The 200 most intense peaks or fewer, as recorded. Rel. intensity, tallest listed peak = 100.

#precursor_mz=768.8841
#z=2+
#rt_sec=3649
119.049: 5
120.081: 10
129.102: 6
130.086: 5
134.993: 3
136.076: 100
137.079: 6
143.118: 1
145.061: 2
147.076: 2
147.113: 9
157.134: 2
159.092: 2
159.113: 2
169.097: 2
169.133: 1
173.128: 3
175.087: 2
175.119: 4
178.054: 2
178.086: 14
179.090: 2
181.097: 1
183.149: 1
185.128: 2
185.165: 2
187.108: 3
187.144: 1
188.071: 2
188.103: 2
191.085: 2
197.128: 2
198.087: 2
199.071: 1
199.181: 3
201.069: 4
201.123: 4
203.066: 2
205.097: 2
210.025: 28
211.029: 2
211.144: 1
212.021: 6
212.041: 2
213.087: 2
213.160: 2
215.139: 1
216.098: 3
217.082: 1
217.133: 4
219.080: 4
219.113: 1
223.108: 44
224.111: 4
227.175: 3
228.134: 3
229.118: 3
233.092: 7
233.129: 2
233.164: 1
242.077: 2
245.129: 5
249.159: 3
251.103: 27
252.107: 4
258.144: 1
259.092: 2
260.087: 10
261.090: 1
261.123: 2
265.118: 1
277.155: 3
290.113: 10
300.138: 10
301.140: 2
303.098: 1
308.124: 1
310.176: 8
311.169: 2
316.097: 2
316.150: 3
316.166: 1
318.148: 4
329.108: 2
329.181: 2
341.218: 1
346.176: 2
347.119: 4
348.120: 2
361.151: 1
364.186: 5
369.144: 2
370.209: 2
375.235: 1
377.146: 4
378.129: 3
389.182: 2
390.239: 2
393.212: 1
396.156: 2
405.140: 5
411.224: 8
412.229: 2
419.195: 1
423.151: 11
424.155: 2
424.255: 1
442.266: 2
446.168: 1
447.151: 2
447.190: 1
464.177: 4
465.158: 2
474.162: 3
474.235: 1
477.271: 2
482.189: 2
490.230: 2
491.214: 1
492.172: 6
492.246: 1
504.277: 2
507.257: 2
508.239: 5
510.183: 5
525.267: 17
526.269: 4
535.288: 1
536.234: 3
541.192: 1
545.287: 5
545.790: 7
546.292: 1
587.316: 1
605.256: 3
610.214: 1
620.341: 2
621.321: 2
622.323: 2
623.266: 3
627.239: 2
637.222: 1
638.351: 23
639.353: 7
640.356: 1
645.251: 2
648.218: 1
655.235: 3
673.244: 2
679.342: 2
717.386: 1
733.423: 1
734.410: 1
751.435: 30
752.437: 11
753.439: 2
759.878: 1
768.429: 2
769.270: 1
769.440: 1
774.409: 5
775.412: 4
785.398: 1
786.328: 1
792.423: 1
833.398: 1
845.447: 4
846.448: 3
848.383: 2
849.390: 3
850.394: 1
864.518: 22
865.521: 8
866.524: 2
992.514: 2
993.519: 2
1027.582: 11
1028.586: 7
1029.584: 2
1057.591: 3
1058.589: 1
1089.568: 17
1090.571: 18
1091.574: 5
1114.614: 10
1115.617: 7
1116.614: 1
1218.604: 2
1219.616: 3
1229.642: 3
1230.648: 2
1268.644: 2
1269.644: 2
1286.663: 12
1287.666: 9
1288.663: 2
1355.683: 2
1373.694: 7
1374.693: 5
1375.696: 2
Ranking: {"YSGDSYIILNTYK": 0.99}
PTMs: none | Elemental formula: C71H105N15O23 | Theoretical neutral mass: 1535.7508 Da | Precursor mass error: +1.9 ppm | Matched intensity: 63% | From protein: Gelsolin-like domain-containing protein (PLOB_00030626, A0ABN8S370) | Organism: Porites lobata | Specificity: one end was not made by the enzyme
Peak identities: 147.11 y1, 310.18 y2, 411.22 y3, 525.27 y4, 638.35 y5, 751.44 y6, 864.52 y7, 1027.58 y8, 1114.61 y9, 1229.64 y10, 1286.66 y11, 1373.69 y12, 251.10 b2, 308.12 b3, 423.15 b4, 510.18 b5, 673.24 b6, 786.33 b7, 129.10 y1-H2O, 130.09 y1-NH3, 393.21 y3-H2O, 507.26 y4-H2O, 508.24 y4-NH3, 620.34 y5-H2O, 621.32 y5-NH3, 733.42 y6-H2O, 734.41 y6-NH3, 1268.64 y11-H2O, 1355.68 y12-H2O, 233.09 b2-H2O, 290.11 b3-H2O, 405.14 b4-H2O, 492.17 b5-H2O, 655.24 b6-H2O, 223.11 a2, 482.19 a5, 645.25 a6, 759.88 p-H2O²⁺, 145.06 internal-SG, 188.10 internal-NT-CO, 198.09 internal-NT-H2O, 199.18 internal-II-CO, 203.07 internal-DS, 216.10 internal-NT, 227.18 internal-II, 228.13 internal-LN, 242.08 internal-SGD-H2O, 249.16 internal-YI-CO, 260.09 internal-SGD, 265.12 internal-TY, 277.16 internal-YI, 311.17 internal-LNT-H2O, 329.18 internal-LNT, 341.22 internal-ILN, 346.18 internal-SYI-H2O, 347.12 internal-SGDS, 364.19 internal-SYI, 390.24 internal-YII, 442.27 internal-ILNT, 477.27 internal-SYII, 492.25 internal-LNTY, 136.08 imm Y, 137.08 imm Y+i, 224.11 a2+i, 252.11 b2+i, 261.09 internal-SGD+i, 348.12 internal-SGDS+i, 412.23 y3+i, 424.16 b4+i, 526.27 y4+i, 639.35 y5+i, 640.36 y5+2i, 752.44 y6+i, 753.44 y6+2i, 865.52 y7+i, 866.52 y7+2i, 1028.59 y8+i, 1029.58 y8+2i, 1115.62 y9+i, 1116.61 y9+2i, 1230.65 y10+i, 1269.64 y11-H2O+i, 1287.67 y11+i, 1288.66 y11+2i, 1374.69 y12+i, 1375.70 y12+2i

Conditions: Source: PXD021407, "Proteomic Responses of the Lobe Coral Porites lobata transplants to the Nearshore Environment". Species sampled: Porites lobata. Sample conditions: material: coral fragment; extract: host S9 post-mitochondrial protein fraction, tryptic digest. Proteins were proteolysed with trypsin. The mass spectrometer used was Q Exactive, with HCD as the fragmentation method.